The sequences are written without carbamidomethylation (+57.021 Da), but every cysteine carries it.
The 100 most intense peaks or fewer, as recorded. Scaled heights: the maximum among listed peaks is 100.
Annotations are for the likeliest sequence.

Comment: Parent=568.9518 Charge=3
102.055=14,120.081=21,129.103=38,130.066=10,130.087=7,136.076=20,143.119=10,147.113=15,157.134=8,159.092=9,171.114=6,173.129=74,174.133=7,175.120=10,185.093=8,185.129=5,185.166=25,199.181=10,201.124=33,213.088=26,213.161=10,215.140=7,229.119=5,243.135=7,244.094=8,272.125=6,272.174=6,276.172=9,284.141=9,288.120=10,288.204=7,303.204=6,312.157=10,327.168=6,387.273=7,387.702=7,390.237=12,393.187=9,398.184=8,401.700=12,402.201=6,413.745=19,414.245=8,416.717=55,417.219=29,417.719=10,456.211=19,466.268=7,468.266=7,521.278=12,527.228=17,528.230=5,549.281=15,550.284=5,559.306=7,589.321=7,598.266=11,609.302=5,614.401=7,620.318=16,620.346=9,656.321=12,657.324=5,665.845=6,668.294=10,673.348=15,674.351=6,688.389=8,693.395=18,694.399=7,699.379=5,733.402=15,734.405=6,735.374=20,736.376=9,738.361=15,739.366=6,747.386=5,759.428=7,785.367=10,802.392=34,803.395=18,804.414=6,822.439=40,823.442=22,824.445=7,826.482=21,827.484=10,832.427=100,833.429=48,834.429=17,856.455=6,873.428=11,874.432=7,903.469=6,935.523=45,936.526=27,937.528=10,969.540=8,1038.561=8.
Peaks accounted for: y1 +K (147.113), y4 +TAA (390.237), y5 +M (521.278), y6 +V (620.346), y7 +D (735.374), y8 +P (832.427), y8^2+ (416.717), y9 +A (903.469), b2 +KF (276.172), b4 +PW (559.306), b5 +N (673.348), b6 +E (802.392), b6^2+ (401.700), b7 +A (873.428), y1-H2O (129.103), y1-NH3 (130.087), y2-NH3 (201.124), b5-NH3 (656.321), b6-NH3 (785.367), b6-NH3^2+ (393.187), internal-PDV (312.157), internal-PWN (398.184), internal-PWNE (527.228), internal-PWNEA (598.266), imm E (102.055), imm F (120.081), imm W (159.092), b6^2+ iso1 (402.201), y8^2+ iso1 (417.219), y8^2+ iso2 (417.719), internal-PWNE iso1 (528.230), b5-NH3 iso1 (657.324), b5 iso1 (674.351), y7 iso1 (736.376), b6 iso1 (803.395), y8 iso1 (833.429), y8 iso2 (834.429), b7 iso1 (874.432)
Likeliest peptide: KFPWNEAPDVMTAAK (confidence 99%)
Chemical formula: C78H117N19O22S
Calculated mass: 1703.8341 Da
Precursor error: -0.3 ppm
Explained intensity: 47%
Bond coverage: 10 of 14
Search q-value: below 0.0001
Order not shown by the fragments: K1-F2, P3-W4, T12-A14

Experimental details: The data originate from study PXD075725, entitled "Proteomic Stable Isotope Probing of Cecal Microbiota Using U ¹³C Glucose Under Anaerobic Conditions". The sample: organism: mouse cecal microbiota; treatment: 100% U-13C glucose labelling; medium: deoxygenated M9 medium with 0.3 g/L sodium thioglycolate; setting: anaerobic incubation. Proteolysis: trypsin. Note that the data were acquired on Orbitrap Fusion Lumos with HCD fragmentation.